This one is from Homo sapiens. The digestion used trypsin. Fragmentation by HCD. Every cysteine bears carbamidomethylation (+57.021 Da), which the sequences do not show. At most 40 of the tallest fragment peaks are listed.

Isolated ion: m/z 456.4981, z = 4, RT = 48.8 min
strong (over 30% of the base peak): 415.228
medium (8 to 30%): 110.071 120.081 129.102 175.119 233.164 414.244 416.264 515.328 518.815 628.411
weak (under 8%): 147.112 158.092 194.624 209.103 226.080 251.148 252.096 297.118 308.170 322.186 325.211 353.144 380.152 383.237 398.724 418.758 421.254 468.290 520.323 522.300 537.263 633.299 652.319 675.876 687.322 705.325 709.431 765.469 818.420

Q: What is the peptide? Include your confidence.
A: NTEKENATVAHLVGALR
Estimated confidence: firm, 99%

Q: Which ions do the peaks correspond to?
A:
515.328,y5+
628.411,y6+
518.815,y10++
110.071,imm(H)
175.119,y1+
416.264,y4+
322.186,internal AHL
383.237,y7++
418.758,y8++
468.290,y9++
421.254,internal VAHL
308.170,internal VAH
765.469,y7+
158.092,y1-NH3+
675.876,y13++

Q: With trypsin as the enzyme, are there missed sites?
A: Missed after K4; count 1.

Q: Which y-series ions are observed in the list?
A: y1, y4, y5, y6, y7, y8, y9, y10 and y13.